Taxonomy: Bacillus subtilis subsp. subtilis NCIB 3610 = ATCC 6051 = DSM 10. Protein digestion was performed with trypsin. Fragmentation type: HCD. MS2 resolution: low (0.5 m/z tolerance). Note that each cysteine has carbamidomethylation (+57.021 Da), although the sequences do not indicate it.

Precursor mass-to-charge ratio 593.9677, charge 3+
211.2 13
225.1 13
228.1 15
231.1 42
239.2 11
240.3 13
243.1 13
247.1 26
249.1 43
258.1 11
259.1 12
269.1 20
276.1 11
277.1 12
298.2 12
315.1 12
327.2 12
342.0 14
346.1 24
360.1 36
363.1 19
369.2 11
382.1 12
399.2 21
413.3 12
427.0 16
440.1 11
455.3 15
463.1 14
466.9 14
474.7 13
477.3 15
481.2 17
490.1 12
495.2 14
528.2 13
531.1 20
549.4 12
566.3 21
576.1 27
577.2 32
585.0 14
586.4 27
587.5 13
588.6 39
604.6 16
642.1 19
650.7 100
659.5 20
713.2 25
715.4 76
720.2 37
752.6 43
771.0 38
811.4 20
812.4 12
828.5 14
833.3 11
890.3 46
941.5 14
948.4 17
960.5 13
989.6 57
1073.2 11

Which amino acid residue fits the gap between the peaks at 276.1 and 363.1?
gap=87.0; residue=serine (S); residue mass=87.0

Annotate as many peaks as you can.
249.1 (a2) | 752.6 (y13²⁺) | 577.2 (y5) | 346.1 (b3-H2O or y3-NH3) | 811.4 (y7) | 659.5 (y11²⁺) | 363.1 (y3) | 948.4 (y8) | 463.1 (b4) | 474.7 (y8²⁺) | 259.1 (b2-H2O or y2-NH3) | 812.4 (y7 M+1) | 277.1 (b2) | 258.1 (y2-H2O) | 276.1 (y2) | 440.1 (y11³⁺)

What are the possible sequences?
- EFSVQQIHSFTLSEK (confidence 99%)

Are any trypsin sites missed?
Zero missed sites.

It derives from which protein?
Putative undecaprenyl-phosphate N-acetylgalactosaminyl 1-phosphate transferase (tuaA, O32274), residues 12 to 26.

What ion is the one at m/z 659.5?
The m/z 659.5 peak is y11²⁺, meaning the last 11 residues (QQIHSFTLSEK), charge 2+.